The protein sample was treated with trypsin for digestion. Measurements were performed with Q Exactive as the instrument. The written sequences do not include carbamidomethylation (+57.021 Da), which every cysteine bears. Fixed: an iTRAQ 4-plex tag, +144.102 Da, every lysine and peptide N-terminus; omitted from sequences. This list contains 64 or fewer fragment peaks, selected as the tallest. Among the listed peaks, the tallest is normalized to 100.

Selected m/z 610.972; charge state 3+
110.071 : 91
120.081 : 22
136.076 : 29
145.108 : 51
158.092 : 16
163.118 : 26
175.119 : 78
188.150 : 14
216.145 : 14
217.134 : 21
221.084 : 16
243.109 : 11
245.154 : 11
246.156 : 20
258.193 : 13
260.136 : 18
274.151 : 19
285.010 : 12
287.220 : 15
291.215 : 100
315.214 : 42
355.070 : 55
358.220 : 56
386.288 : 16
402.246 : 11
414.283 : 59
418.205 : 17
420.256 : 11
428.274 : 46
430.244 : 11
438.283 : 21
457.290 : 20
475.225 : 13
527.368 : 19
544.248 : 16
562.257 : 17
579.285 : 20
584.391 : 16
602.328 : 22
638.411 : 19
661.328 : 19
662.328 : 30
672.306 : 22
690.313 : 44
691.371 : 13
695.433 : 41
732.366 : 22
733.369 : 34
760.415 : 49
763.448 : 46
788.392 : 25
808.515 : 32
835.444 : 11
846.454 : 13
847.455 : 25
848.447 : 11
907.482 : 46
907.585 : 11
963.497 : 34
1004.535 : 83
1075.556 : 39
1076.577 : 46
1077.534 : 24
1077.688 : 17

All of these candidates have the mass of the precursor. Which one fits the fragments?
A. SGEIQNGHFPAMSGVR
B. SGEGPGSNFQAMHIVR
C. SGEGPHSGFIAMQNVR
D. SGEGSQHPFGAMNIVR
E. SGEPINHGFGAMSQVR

D, i.e. SGEGSQHPFGAMNIVR. b and y ions matched in the spectrum: 2 for A, 3 for B, 3 for C, 8 for D and 3 for E.

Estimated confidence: 0.99
Fragment annotation:
  110.071 Imm-H
  1004.535 y9+
  175.119 y1+
  145.108 tag ion
  760.415 y7+
  907.482 y8+
  690.313 b6+
  120.081 Imm-F
  672.306 b6-H2O+
  418.205 b3+
  562.257 b5+
  544.248 b5-H2O+
  158.092 y1-NH3+
  475.225 b4+